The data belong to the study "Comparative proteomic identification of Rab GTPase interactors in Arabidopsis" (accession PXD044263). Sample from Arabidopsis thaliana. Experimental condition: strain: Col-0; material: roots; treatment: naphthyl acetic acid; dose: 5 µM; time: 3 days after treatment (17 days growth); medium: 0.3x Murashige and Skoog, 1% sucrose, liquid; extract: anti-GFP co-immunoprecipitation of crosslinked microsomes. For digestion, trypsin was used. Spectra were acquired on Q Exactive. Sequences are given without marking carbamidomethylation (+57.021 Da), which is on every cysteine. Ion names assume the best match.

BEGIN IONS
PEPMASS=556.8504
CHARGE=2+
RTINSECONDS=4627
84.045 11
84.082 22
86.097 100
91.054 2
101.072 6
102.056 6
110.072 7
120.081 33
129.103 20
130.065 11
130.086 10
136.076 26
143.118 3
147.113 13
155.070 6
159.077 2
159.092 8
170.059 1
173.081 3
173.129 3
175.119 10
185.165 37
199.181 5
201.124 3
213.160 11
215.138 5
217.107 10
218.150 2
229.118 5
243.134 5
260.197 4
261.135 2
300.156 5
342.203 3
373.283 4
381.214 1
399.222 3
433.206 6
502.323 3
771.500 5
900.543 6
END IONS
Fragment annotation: 147.11 y1; 260.20 y2; 373.28 y3; 502.32 y4; 771.50 y7; 900.54 y8; 213.16 b2; 342.20 b3; 399.22 b4; 129.10 y1-H2O; 130.09 y1-NH3; 381.21 b4-H2O; 185.17 a2; 201.12 int VE-CO; 215.14 int LE-CO; 229.12 int VE; 243.13 int LE; 300.16 int LEG; 84.05 E-H2O immonium; 84.08 K-NH3 immonium; 86.10 L/I immonium; 102.06 E immonium
Candidates, best first:
  VLEGLVELLK (0.99)
Theoretical neutral mass: 1111.6853 Da; Error: +0.9 ppm